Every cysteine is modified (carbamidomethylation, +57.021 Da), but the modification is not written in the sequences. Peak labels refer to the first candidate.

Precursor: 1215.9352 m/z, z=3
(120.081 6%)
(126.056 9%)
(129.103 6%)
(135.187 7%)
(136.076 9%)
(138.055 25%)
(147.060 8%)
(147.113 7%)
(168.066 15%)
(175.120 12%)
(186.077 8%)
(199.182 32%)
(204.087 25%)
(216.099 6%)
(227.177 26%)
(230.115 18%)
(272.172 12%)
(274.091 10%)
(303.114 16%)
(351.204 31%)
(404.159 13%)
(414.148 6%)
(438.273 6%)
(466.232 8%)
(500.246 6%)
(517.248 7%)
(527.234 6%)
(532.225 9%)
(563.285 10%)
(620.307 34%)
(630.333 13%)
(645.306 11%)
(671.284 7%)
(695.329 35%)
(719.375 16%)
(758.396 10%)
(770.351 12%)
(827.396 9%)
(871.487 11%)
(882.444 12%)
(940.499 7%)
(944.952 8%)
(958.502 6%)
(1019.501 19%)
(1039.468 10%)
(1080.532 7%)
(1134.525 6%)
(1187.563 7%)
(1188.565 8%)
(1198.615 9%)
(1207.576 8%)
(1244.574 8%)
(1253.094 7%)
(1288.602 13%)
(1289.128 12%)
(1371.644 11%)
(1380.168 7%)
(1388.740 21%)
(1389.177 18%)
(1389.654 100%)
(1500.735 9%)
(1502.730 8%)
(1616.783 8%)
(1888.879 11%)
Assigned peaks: no ion series assigned
Assignment: no confident match
Observed mass: 3644.784 Da

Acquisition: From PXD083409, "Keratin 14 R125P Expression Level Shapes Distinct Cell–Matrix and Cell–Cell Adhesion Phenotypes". The sample was obtained from Homo sapiens. The sample: material: integrin adhesion complexes from keratinocytes; time: 72 h culture; extract: DTBP-crosslinked integrin adhesion complex isolation, in-gel trypsin digestion. Proteins were proteolysed with trypsin. Spectra were acquired on Q Exactive HF.